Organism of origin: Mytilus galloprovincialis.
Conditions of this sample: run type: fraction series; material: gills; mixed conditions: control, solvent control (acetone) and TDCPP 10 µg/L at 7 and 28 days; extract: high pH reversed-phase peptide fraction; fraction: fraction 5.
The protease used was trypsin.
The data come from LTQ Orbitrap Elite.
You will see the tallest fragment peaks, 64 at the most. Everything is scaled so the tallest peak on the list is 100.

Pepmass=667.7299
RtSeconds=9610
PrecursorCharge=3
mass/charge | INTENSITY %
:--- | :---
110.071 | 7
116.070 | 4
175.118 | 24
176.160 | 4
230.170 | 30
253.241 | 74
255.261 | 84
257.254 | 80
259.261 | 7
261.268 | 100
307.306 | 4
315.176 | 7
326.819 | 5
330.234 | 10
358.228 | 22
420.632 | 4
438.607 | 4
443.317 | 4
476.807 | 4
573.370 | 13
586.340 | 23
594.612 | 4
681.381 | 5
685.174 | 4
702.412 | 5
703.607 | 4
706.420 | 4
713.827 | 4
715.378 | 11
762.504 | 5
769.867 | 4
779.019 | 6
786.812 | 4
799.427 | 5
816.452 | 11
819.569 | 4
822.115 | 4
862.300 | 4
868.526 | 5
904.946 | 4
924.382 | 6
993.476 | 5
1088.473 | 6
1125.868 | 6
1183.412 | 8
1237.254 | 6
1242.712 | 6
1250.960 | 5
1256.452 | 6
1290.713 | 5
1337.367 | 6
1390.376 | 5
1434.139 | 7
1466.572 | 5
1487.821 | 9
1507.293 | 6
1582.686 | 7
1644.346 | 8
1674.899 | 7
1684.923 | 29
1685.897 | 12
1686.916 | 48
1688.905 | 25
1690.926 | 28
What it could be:
1) [TMT6plex]-QLDELK[TMT6plex]NELATLR (confidence 0.90)
PTMs: a TMT 6/10/11-plex tag on the N-terminus and a TMT 6/10/11-plex tag on K6 | Molecular formula: C82[13C]8H155N21[15N]2O27 | Calculated monoisotopic mass: 2000.1672 Da | Bonds covered: 7 of 12 | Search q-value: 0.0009 | Source protein: Large ribosomal subunit protein uL29 (MGAL_10B068242, A0A8B6EN17) | Position in protein: 20-32
Assignments: {"175.12": "y1", "573.37": "y5", "702.41": "y6", "816.45": "y7", "358.23": "b1", "586.34": "b3", "715.38": "b4", "799.43": "y7-NH3", "330.23": "a1", "443.32": "a2", "230.17": "intact tag"}